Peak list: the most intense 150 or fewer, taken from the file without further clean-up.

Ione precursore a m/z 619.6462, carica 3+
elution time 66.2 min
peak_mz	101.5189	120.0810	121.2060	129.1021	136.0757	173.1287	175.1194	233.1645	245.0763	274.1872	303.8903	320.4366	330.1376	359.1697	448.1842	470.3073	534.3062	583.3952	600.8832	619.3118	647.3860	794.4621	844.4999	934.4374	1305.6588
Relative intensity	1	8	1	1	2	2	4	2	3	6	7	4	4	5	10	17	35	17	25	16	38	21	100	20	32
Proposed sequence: SGNAYDELVNFLLM[Oxidation]VR, probability 90%
Modifications: oxidation on M14
Chemical formula: C82H129N21O26S
Matched intensity: 66%
Cleavages seen: 6 of 15
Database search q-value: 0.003
Protein: Clathrin heavy chain (PPAR00522_LOCUS12783, A0A7S0V4E8)
Residues whose order the peaks leave open: S1-A4, Y5-N10, L13-M14
Peak identities:
imm F: 120.0810
imm Y: 136.0757
y1: 175.1194
y2: 274.1872
b4: 330.1376
y4-CH4SO: 470.3073
y4: 534.3062
y5-CH4SO: 583.3952
y5: 647.3860
y6: 794.4621
y7-CH4SO: 844.4999

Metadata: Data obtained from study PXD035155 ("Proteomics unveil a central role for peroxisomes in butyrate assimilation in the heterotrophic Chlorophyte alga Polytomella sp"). The sample originates from Polytomella sp. SAG 198.80. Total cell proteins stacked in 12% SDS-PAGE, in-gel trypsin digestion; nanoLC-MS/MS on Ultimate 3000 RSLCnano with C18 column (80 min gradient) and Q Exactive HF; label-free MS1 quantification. enzyme=trypsin. The data come from Q Exactive HF.